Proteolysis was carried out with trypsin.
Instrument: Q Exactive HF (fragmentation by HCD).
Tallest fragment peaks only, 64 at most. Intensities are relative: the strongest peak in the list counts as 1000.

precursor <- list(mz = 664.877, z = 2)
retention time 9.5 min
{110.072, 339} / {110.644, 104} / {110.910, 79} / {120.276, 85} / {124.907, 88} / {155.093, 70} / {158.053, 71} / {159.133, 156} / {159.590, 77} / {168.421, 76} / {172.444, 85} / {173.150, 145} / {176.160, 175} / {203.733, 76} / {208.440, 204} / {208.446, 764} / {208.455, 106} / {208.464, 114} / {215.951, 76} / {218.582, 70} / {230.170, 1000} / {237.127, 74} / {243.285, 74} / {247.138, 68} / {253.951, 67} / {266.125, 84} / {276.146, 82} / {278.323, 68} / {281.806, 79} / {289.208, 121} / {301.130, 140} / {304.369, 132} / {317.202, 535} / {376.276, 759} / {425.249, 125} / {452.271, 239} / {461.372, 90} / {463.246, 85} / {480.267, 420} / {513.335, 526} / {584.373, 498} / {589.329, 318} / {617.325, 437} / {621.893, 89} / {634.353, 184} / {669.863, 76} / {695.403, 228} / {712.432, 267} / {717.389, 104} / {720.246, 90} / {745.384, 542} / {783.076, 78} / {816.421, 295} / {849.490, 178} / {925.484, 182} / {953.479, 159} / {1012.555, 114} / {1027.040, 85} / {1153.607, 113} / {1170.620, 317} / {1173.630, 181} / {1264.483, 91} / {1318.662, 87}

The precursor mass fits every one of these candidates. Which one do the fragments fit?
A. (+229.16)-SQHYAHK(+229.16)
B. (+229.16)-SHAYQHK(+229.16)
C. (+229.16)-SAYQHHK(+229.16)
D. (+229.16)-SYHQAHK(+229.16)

Option D.

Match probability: 99%
Marked peaks: y1 +K(+229.16) (376.28); y2 +H (513.34); y3 +A (584.37); y4 +Q (712.43); y5 +H (849.49); y5 2+ (425.25); y6 +Y (1012.56); b1 +(+229.16)-S (317.20); b2 +Y (480.27); b3 +H (617.33); b4 +Q (745.38); b5 +A (816.42); b6 +H (953.48); y4-NH3 (695.40); a1 (289.21); a2 (452.27); a3 (589.33); a4 (717.39); a6 (925.48); int. HQ (266.13); int. YH (301.13); H immonium (110.07); tag ion (230.17)